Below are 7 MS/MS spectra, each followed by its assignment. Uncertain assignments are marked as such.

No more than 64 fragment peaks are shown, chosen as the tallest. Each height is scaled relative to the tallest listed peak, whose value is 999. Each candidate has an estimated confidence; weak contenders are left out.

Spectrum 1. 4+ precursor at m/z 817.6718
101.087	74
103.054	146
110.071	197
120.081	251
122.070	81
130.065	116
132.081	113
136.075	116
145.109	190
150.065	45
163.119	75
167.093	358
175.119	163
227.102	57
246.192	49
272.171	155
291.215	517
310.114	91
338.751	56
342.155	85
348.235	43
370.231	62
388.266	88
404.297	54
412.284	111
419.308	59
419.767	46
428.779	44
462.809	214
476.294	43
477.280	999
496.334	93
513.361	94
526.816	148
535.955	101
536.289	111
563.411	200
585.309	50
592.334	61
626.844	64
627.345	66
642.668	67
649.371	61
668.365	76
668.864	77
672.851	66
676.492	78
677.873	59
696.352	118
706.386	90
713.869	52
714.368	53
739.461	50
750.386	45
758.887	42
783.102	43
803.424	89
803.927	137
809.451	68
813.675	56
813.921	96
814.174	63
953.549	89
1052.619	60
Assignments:
291.22: y1 +K[+144.1021]
563.41: y2 +K[+144.1021]
676.49: y3 +L
338.75: y3²⁺
412.28: y4²⁺ +F
462.81: y5²⁺ +T
706.39: y9²⁺
803.42: y10²⁺ +H[+57.0215]
535.96: y10³⁺
513.36: b3 +[+144.1021]-LVR
739.46: b5 +PE
370.23: b5²⁺
419.77: b6²⁺ +V
953.55: b7 +D
477.28: b7²⁺
1052.62: b8 +V
526.82: b8²⁺
592.33: b9²⁺ +M
496.33: b3-NH3
713.87: b11-H2O²⁺
227.10: internal PE
310.11: internal H[+57.0215]D
342.16: internal FH[+57.0215]
110.07: imm(H)
120.08: imm(F)
145.11: cleaved tag
536.29: y10³⁺ isotope
714.37: b11-H2O²⁺ isotope
803.93: y10²⁺ isotope
First choice: [+144.1021]-LVRPEVDVMC[+57.0215]TAFH[+57.0215]DNEETFLK[+144.1021]K[+144.1021]
Estimated confidence: weak, 60%
Other candidates: [+144.1021]-LVRPEVDVMC[+57.0215]TAFHDNEE[+57.0215]TFLK[+144.1021]K[+144.1021] - very weak, 5%; [+144.1021]-LVRPEVDVMC[+57.0215]TAFHDNE[+57.0215]ETFLK[+144.1021]K[+144.1021] - very weak, 5%
Precursor neutral mass: 3266.658 Da

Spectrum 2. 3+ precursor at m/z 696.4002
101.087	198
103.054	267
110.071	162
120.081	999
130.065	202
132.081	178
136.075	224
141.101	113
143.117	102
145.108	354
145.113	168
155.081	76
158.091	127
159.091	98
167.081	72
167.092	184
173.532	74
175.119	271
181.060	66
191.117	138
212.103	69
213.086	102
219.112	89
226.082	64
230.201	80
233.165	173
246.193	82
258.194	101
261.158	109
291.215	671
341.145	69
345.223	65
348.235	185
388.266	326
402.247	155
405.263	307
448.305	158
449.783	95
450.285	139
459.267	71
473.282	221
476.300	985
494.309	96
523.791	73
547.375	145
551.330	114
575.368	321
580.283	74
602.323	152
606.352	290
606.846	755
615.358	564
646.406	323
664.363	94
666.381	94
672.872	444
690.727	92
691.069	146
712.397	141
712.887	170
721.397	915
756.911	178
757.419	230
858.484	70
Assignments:
175.12: y1 +R
345.22: y3 +GL
473.28: y4 +Q
602.32: y5 +E
494.31: y7²⁺ +LK[+144.1021]
551.33: y8²⁺ +N
615.36: y9²⁺ +Q
672.87: y10²⁺ +N[+0.9840]
721.40: y11²⁺ +P
756.91: y12²⁺ +A
258.19: b1 +[+144.1021]-L
405.26: b2 +F
476.30: b3 +A
575.37: b4 +V
646.41: b5 +A
858.48: b7 +PN[+0.9840]
158.09: y1-NH3
606.35: y9-H2O²⁺
606.85: y9-NH3²⁺
664.36: y10-NH3²⁺
712.40: y11-H2O²⁺
712.89: y11-NH3²⁺
230.20: a1
448.31: a3
547.38: a4
690.73: precursor-NH3³⁺
191.12: internal FA-CO
213.09: internal PN[+0.9840]
219.11: internal FA
341.15: internal PN[+0.9840]Q
402.25: internal K[+144.1021]E
120.08: imm(F)
757.42: y12²⁺ isotope
First choice: [+144.1021]-LFAVAPN[+0.9840]QNLK[+144.1021]EQGLR
Estimated confidence: very strong, 98%
Other candidates: nothing close
Elemental formula: C88[13C]6H155N25[15N]2O26; Theoretical neutral mass: 2086.1779 Da; Intensity explained: 65%; Precursor neutral mass: 2086.179 Da

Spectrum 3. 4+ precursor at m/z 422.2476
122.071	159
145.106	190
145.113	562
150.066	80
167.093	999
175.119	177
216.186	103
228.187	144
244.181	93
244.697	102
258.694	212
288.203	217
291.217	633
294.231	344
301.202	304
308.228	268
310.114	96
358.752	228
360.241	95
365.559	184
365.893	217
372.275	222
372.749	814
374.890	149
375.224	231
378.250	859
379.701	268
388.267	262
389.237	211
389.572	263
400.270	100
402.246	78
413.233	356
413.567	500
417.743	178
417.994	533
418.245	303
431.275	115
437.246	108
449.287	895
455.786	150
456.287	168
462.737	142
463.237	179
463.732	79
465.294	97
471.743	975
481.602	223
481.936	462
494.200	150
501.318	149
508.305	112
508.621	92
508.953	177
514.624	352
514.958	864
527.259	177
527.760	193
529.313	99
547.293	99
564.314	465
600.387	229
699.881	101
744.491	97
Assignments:
291.22: y1 +K[+144.1021]
378.25: y2 +S
449.29: y3 +A
564.31: y4 +D
379.70: y5²⁺ +H[+57.0215]
471.74: y7²⁺ +PS
481.60: y10³⁺ +K[+144.1021]VE
244.18: b1 +[+144.1021]-V
258.69: b2²⁺ +K[+144.1021]
308.23: b3²⁺ +V
744.49: b4 +E
372.75: b4²⁺
374.89: b7³⁺ +PSH[+57.0215]
413.23: b8³⁺ +D
360.24: y2-H2O
431.28: y3-H2O
547.29: y4-NH3
462.74: y7-H2O²⁺
527.26: y8-H2O²⁺
455.79: b6-H2O²⁺
216.19: a1
417.74: precursor-H2O⁴⁺
417.99: precursor-NH3⁴⁺
310.11: internal H[+57.0215]D
372.28: internal K[+144.1021]V
494.20: internal PSH[+57.0215]D
501.32: internal K[+144.1021]VE
413.57: b8³⁺ isotope
418.25: precursor-NH3⁴⁺ isotope
456.29: b6-H2O²⁺ isotope
527.76: y8-H2O²⁺ isotope
First choice: [+144.1021]-VK[+144.1021]VEPSH[+57.0215]DASK[+144.1021]
Estimated confidence: weak, 40%
Other candidates: nothing close
Precursor neutral mass: 1684.961 Da

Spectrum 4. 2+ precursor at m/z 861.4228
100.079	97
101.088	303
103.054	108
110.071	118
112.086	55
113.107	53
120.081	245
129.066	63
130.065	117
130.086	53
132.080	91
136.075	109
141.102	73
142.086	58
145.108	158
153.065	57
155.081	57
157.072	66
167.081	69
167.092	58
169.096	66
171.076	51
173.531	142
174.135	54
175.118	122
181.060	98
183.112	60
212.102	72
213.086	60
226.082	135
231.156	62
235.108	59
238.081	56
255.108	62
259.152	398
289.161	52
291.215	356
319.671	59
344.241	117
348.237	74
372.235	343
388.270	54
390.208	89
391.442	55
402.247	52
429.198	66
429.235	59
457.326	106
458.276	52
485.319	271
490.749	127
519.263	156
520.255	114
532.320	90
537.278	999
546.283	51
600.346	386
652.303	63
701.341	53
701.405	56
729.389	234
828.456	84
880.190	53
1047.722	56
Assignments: none made
First choice: no confident match
Precursor neutral mass: 1720.831 Da

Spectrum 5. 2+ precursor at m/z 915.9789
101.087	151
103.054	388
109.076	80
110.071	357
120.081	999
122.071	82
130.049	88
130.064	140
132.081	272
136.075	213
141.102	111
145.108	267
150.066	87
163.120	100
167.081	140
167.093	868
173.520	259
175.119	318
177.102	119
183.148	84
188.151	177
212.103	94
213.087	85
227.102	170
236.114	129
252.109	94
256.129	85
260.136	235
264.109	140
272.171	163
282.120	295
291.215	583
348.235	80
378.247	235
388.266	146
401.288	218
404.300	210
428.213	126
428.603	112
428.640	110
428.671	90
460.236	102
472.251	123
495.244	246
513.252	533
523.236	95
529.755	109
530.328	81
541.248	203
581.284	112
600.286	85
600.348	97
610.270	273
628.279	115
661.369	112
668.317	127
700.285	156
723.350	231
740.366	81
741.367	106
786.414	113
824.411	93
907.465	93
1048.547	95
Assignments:
175.12: y1 +R
401.29: y3 +IL
530.33: y4 +E
661.37: y5 +M
786.41: y13²⁺
260.14: b1 +[+144.1021]-D
541.25: b3 +SH[+57.0215]
628.28: b4 +S
741.37: b5 +L
523.24: b3-H2O
610.27: b4-H2O
723.35: b5-H2O
513.25: a3
600.29: a4
907.47: precursor-NH3²⁺
110.07: imm(H)
145.11: cleaved tag
First choice: [+144.1021]-DSH[+57.0215]SLTTNIMEILR
Estimated confidence: moderate, 75%
Other candidates: nothing close
Precursor neutral mass: 1829.943 Da

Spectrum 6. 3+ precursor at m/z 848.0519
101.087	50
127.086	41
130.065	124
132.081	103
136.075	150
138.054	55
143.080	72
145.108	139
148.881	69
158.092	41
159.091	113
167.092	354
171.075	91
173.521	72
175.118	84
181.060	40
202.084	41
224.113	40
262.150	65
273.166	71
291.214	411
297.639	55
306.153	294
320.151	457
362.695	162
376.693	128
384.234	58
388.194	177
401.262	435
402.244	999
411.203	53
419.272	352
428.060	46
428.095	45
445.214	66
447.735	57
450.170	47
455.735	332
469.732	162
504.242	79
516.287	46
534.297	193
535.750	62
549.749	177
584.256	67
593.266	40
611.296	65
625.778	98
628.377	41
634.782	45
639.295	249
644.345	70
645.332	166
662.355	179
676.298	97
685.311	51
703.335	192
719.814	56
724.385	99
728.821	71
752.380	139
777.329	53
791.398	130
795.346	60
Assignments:
291.21: y1 +K[+144.1021]
419.27: y2 +Q
534.30: y3 +D
662.36: y4 +Q
791.40: y5 +E
273.17: b1 +[+144.1021]-Q
388.19: b2 +D
445.21: b3 +G
639.30: b4 +H[+57.0215]
320.15: b4²⁺
752.38: b5 +L
376.69: b5²⁺
469.73: b6²⁺ +W
549.75: b7²⁺ +C[+57.0215]
593.27: b8²⁺ +S
401.26: y2-H2O
402.24: y2-NH3
516.29: y3-H2O
644.35: y4-H2O
645.33: y4-NH3
584.26: b8-H2O²⁺
634.78: b9-H2O²⁺
685.31: b10-H2O²⁺
728.82: b11-H2O²⁺
611.30: a4
724.39: a5
136.08: imm(Y)
159.09: imm(W)
145.11: cleaved tag
First choice: [+144.1021]-QDGH[+57.0215]LWC[+57.0215]STTSNYEQDQK[+144.1021]
Estimated confidence: moderate, 75%
Other candidates: nothing close
Precursor neutral mass: 2541.134 Da

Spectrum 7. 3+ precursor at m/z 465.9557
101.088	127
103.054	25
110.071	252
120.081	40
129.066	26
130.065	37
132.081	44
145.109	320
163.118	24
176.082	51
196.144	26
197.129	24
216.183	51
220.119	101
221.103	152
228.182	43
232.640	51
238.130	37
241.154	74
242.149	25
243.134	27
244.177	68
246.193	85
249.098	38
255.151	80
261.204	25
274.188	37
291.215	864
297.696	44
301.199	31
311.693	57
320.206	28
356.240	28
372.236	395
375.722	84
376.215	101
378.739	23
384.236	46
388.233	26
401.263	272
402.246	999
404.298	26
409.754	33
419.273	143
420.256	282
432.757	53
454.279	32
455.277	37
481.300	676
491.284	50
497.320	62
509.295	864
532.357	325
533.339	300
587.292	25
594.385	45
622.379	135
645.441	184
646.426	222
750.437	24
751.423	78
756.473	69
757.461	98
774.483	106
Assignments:
291.22: y1 +K[+144.1021]
419.27: y2 +Q
532.36: y3 +L
645.44: y4 +L
774.48: y5 +Q[+0.9840]
244.18: b1 +[+144.1021]-V
372.24: b2 +Q
509.30: b3 +H
255.15: b3²⁺
622.38: b4 +I
311.69: b4²⁺
751.42: b5 +Q[+0.9840]
376.22: b5²⁺
432.76: b6²⁺ +L
274.19: y1-NH3
401.26: y2-H2O
402.25: y2-NH3
757.46: y5-NH3
491.28: b3-H2O
216.18: a1
481.30: a3
594.39: a4
242.15: internal LQ
243.13: internal IQ[+0.9840]
110.07: imm(H)
145.11: cleaved tag
First choice: [+144.1021]-VQHIQ[+0.9840]LLQK[+144.1021]
Estimated confidence: strong, 95%
Other candidates: nothing close
Elemental formula: C58[13C]6H110N16[15N]2O16; Theoretical neutral mass: 1394.8489 Da; Intensity explained: 72%; Precursor neutral mass: 1394.845 Da

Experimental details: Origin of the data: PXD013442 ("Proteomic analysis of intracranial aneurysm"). The analysed material came from Homo sapiens. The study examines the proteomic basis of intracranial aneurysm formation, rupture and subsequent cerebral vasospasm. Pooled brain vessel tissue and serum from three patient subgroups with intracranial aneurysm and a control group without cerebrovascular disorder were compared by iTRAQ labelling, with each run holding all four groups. Experimental condition: material: brain vessel tissue; groups in itraq mix: control and three intracranial aneurysm subgroups (pooled). The peptides come from proteins digested with trypsin. Which instrument and fragmentation? LTQ Orbitrap and HCD.